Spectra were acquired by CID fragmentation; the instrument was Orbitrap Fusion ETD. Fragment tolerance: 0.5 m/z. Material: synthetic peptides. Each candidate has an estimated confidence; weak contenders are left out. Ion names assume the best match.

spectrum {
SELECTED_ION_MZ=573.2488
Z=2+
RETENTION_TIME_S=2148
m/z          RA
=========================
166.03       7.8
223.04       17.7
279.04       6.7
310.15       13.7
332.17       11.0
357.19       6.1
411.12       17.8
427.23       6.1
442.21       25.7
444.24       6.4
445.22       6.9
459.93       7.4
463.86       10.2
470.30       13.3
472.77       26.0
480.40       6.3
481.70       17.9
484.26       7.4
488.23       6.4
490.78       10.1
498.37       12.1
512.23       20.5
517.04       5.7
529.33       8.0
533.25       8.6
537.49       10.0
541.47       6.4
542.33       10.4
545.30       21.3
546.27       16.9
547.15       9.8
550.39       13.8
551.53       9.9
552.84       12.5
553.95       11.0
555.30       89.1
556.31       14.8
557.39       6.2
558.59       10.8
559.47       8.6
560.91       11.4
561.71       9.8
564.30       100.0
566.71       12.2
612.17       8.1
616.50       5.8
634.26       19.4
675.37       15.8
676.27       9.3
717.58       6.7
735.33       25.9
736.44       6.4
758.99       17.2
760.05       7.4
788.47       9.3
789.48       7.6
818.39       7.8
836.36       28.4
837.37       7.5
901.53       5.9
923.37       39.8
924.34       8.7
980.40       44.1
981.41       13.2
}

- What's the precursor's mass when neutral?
  1144.483 Da [(m/z − 1.00728) × 2].

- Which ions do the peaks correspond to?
  m/z 564.30: p-H2O^2
m/z 980.40: b9
m/z 923.37: b8
m/z 836.36: b7
m/z 735.33: b6
m/z 512.23: y5
m/z 634.26: b5
m/z 411.12: y4
m/z 223.04: y2
m/z 310.15: y3
m/z 981.41: b9+i
m/z 490.78: b9^2 or y9-H2O^2
m/z 924.34: b8+i
m/z 818.39: b7-H2O
m/z 166.03: y1
m/z 837.37: b7+i
m/z 736.44: b6+i

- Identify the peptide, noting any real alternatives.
  FHSDFTTSGF, near certain

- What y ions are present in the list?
  y1, y2, y3, y4 and y5.

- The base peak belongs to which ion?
  At m/z 564.30: p-H2O^2, corresponding to the whole peptide after loss of water.

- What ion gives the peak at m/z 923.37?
  It is b8 at m/z 923.37: the first 8 residues (FHSDFTTS), charge 1+.